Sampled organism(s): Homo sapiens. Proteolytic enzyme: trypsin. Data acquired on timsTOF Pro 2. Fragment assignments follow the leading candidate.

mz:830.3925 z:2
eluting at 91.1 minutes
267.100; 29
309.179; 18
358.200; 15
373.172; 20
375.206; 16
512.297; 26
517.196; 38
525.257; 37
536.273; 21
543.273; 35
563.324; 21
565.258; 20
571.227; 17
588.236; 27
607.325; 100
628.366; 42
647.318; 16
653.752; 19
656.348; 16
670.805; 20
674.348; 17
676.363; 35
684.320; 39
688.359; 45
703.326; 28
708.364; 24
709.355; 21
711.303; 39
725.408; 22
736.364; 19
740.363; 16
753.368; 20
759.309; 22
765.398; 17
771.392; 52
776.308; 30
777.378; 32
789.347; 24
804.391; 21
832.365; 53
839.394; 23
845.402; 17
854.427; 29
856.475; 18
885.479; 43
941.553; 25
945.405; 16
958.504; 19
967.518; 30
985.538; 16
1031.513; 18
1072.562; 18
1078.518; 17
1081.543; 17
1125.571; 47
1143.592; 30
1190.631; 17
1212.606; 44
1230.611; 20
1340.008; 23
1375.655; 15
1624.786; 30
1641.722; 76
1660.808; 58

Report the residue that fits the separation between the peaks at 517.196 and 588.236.
Observed difference: 71.040. Matching residue: alanine (A). Residue mass: 71.037.

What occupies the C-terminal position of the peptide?
Methionine, i.e. M.

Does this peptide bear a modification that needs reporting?
Yes, it carries oxidation on M16.

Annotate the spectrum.
y2 (267.100), internal-ISGD (373.172), y4 (517.196), b6-H2O (525.257), b6 (543.273), y5 (588.236), b8-H2O (753.368), b8 (771.392), y7 (776.308), b10-H2O (967.518), b10 (985.538), b11 (1072.562), b12-H2O (1125.571), b12 (1143.592), b13-H2O (1212.606), b13 (1230.611), b14-H2O (1375.655)

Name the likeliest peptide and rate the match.
LGISGDIDLTSASYTM[Oxidation]
Confidence in the match: 99%